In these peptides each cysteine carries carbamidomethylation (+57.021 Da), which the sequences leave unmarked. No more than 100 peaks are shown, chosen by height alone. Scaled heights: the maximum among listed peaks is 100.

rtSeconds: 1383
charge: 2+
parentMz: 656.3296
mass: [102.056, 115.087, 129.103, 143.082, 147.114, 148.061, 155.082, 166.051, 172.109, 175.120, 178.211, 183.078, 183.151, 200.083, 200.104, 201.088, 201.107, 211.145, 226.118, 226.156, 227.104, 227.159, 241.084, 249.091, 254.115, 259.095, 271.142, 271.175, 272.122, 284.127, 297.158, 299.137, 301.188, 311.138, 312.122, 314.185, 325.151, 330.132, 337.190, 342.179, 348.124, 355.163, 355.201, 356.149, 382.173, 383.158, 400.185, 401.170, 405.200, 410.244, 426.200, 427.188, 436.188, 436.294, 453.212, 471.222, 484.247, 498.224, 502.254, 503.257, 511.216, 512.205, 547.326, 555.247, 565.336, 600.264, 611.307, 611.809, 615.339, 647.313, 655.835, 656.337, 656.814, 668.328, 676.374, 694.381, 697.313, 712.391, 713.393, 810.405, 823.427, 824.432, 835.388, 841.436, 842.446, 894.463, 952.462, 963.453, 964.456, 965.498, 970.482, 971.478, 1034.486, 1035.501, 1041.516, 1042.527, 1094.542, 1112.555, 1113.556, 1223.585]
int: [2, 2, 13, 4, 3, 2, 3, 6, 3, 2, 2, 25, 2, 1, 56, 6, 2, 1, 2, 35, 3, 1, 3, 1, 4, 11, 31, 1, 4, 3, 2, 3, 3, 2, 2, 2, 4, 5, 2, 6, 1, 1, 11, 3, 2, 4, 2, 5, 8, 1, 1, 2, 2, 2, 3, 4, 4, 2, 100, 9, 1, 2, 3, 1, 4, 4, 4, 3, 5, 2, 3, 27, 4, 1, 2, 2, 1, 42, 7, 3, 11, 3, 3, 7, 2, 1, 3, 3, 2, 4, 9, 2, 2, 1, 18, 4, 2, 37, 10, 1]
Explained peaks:
imm(E) 102.056
internal AA-CO 115.087
internal AA 143.082
y1 148.061
a2 172.109
b2-NH3 183.078
internal PL-CO 183.151
b2 200.104
internal AE 201.088
b2 M+1 201.107
internal PL 211.145
internal PK 226.156
internal EP 227.104
internal PK M+1 227.159
b3-NH3 254.115
y2-H2O 259.095
b3 271.142
internal AAE 272.122
internal AEE-H2O 312.122
a4 314.185
b4-NH3 325.151
internal AEE 330.132
internal PKE-H2O 337.190
b4 342.179
internal PKE 355.201
internal EEP 356.149
internal QAAE 400.185
internal AAEE 401.170
y3 405.200
internal AEEP 427.188
internal PLPK 436.294
b5-H2O 453.212
b5 471.222
y4-H2O 484.247
y4 502.254
y4 M+1 503.257
internal PLPKE 565.336
b6 600.264
y5 615.339
parent++ 656.337
y6-H2O 694.381
b7 697.313
y6 712.391
y6 M+1 713.393
b8 810.405
y7-H2O 823.427
y7-H2O M+1 824.432
y7 841.436
y7 M+1 842.446
y8-H2O 952.462
y8 970.482
y8 M+1 971.478
y9 1041.516
y9 M+1 1042.527
y10-H2O 1094.542
y10 1112.555
y10 M+1 1113.556
y11-NH3 1223.585
ID: AQAAEEPLPKEE - 99%
Elemental formula: C56H90N14O22
Monoisotopic mass: 1310.6354 Da
Precursor mass error: +7.0 ppm
Matched intensity: 84%
Cleavages seen: 9 of 11
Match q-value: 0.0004
Measured neutral mass: 1310.645 Da

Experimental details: Experimental condition: run type: standard; material: synthetic tryptic peptide pool. Spectra were recorded on Orbitrap Fusion ETD using HCD fragmentation. No biological sample was used; the peptides were synthesised.